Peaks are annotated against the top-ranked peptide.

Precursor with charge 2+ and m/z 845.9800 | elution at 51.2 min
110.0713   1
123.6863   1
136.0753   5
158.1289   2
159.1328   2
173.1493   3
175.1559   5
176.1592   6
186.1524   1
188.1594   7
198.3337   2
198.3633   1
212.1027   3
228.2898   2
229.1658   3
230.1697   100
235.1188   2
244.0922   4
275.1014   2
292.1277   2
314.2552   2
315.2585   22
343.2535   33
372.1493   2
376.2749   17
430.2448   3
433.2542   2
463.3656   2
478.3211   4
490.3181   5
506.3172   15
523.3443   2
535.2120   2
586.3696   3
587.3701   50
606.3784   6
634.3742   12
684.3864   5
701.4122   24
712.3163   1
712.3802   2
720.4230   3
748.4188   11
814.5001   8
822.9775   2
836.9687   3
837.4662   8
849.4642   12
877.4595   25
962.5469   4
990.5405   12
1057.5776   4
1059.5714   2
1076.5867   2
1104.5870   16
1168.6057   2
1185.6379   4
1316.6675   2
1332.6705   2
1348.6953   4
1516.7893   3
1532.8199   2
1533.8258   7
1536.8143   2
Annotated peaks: 136.0753 (imm Y), 212.1027 (int. NP), 230.1697 (tag ion), 244.0922 (int. NE), 292.1277 (int. YQ), 315.2585 (a1+), 343.2535 (b1+), 372.1493 (int. QNE), 376.2749 (y1+), 478.3211 (a2+), 490.3181 (y2+), 506.3172 (b2+), 535.2120 (int. YQNE), 587.3701 (y3+), 606.3784 (a3+), 634.3742 (b3+), 684.3864 (y4-NH3+), 701.4122 (y4+), 720.4230 (a4+), 748.4188 (b4+), 814.5001 (y5+), 836.9687 (p-H2O++), 837.4662 (p-NH3++), 849.4642 (a5+), 877.4595 (b5+), 962.5469 (a6+), 990.5405 (b6+), 1057.5776 (y7+), 1076.5867 (a7+), 1104.5870 (b7+), 1168.6057 (y8-NH3+), 1185.6379 (y8+), 1348.6953 (y9+)
Possible peptides:
#1 (+229.16)-LYQNEINPNK(+229.16) (99%)
Matched intensity: 84%; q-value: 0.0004; Source protein: Kynurenine--oxoglutarate transaminase 3 (KYAT3, A0A5F9CC31); Location: 117-126; Species: Oryctolagus cuniculus; Residues the ladder does not order: none

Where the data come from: The analysed material came from Oryctolagus cuniculus. The study tests whether microflow LC-MS/MS can replace nanoflow LC-MS/MS for deep TMT-based proteomics, applied to rabbit left ventricular myocardium from severe daunorubicin-induced cardiomyopathy. Three daunorubicin-treated and three saline control rabbits were TMT-labelled, pooled, and analysed after 1D or 2D (high-pH fractionation) separation. Recorded for this sample: strain: New Zealand White; material: left ventricular myocardium; tmt channels: daunorubicin-treated and saline control, 3 animals each. The enzyme used for digestion was trypsin. The measurements used Q Exactive as the mass spectrometer and HCD for fragmentation.